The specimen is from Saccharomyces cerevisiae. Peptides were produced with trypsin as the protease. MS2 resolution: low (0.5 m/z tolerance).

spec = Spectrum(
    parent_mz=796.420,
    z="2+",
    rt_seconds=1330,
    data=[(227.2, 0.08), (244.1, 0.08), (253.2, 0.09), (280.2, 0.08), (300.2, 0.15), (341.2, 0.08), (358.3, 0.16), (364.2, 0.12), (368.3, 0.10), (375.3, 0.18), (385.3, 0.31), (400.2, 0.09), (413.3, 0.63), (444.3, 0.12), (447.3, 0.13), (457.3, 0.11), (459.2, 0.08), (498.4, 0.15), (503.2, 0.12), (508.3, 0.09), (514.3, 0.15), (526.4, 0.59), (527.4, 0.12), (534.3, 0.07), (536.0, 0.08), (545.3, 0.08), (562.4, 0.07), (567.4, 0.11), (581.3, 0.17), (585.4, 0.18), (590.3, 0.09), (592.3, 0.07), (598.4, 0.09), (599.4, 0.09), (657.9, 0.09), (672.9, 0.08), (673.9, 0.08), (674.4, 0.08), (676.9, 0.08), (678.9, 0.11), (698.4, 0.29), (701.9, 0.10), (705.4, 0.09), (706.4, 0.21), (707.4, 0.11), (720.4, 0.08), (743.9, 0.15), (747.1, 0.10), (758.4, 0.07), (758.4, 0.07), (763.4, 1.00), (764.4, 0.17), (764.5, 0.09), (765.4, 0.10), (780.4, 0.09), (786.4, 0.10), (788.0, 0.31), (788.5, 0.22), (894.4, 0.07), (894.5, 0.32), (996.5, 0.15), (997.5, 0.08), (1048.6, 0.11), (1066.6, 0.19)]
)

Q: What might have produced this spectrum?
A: ALDLLATMGTETSLR, near certain, 99%

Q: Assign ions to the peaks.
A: y3 375.3; y6 706.4; y7 763.4; y8 894.5; y10 1066.6; y11^2 590.3; b3 300.2; b4 413.3; b5 526.4; b7 698.4; y3-NH3 358.3; y10-H2O 1048.6; b5-H2O 508.3; a4 385.3; a5 or y9^2 498.4; b5+i 527.4; y6+i 707.4; y7+i 764.4

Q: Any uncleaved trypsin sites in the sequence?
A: None.

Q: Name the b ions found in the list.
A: b3, b4, b5 and b7.

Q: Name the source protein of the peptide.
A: RuvB-like protein 1 (RVB1, Q03940), residues 399 to 413.